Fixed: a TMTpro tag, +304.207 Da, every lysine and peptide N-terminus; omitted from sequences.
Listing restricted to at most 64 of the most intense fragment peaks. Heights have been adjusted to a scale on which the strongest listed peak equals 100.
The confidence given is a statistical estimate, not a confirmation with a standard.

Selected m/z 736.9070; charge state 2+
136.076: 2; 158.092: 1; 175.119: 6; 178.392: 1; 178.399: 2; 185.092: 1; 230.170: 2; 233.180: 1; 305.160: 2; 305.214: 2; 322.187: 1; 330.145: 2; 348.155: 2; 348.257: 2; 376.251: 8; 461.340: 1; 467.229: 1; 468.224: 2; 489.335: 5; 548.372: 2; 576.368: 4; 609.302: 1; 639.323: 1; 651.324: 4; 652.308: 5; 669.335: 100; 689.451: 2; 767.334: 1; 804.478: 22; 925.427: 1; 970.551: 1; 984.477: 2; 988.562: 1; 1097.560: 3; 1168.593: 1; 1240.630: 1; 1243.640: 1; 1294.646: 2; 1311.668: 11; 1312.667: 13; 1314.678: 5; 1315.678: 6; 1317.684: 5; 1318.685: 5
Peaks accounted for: y1 at 175.119, y2 at 322.187, y5 at 669.335, y8 at 984.477, y9 at 1097.560, b1 at 376.251, b2 at 489.335, b3 at 576.368, b4 at 689.451, b5 at 804.478, b7 at 988.562, y1-NH3 at 158.092, y2-NH3 at 305.160, y3-NH3 at 468.224, y5-H2O at 651.324, y5-NH3 at 652.308, y6-NH3 at 767.334, b7-H2O at 970.551, a1 at 348.257, a2 at 461.340, a3 at 548.372, int PS at 185.092, int PSY-H2O at 330.145, int PSY at 348.155, Y immonium at 136.076, cleaved tag at 305.214
Match: AISIDPSYFR 0.99
Chemical formula: C62[13C]7H106N14[15N]2O19; Mass error: -0.1 ppm; Backbone bonds with an ion: 8 of 9; Protein match: Small glutamine-rich tetratricopeptide repeat-containing protein 2 (SGT2, Q12118); Location: 162-171; Measured neutral mass: 1471.799 Da; Termini: one end was not made by the enzyme

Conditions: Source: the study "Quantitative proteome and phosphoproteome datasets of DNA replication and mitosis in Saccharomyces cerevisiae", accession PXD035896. Derived from Saccharomyces cerevisiae. The sample: strain: W303; material: cells; genotype: wild type; medium: YEPD (yeast extract, peptone, glucose); method: TMT isobaric labelling. The digest was prepared with trypsin. Spectra were acquired by HCD fragmentation.